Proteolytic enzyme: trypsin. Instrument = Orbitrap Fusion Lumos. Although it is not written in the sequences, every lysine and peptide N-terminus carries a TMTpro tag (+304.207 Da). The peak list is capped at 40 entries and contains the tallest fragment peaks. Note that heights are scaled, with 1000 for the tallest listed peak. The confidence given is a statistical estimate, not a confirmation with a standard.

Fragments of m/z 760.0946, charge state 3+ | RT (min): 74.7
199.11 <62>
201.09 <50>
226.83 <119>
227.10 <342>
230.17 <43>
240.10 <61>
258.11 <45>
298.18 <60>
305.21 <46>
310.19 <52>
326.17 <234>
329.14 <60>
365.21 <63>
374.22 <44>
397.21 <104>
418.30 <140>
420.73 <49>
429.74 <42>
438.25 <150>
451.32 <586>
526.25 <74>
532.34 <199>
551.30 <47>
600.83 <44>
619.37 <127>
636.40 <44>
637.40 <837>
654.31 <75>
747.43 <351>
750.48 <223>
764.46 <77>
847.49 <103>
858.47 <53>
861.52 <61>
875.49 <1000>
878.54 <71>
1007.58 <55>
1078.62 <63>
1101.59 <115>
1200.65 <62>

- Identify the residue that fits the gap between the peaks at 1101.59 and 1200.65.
  Between the peaks lies a gap of 99.06, matching valine (V), for which the residue mass is 99.07.

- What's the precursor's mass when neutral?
  2277.262 Da, calculated as (m/z − 1.00728) × 3.

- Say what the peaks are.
  * 451.32 = y1
* 637.40 = y2
* 750.48 = y3
* 878.54 = y4
* 1007.58 = y5
* 1078.62 = y6
* 418.30 = b1
* 532.34 = b2
* 619.37 = b3
* 747.43 = b4
* 875.49 = b5
* 1101.59 = b7
* 1200.65 = b8
* 861.52 = y4-NH3
* 858.47 = b5-NH3
* 847.49 = a5
* 199.11 = int PE-CO
* 201.09 = int AE
* 227.10 = int PE
* 240.10 = int EQ-H2O
* 258.11 = int EQ
* 326.17 = int PEV
* 329.14 = int AEQ
* 397.21 = int PEVA
* 526.25 = int PEVAE
* 654.31 = int PEVAEQ
* 305.21 = cleaved tag

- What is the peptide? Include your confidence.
  LNSQQPEVAEQLWK
Probability correct: 0.99

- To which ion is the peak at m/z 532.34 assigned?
  m/z 532.34 represents b2, namely the first 2 residues (LN), charge 1+.

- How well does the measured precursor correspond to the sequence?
  Theoretical m/z 760.0944; mass error +0.2 ppm.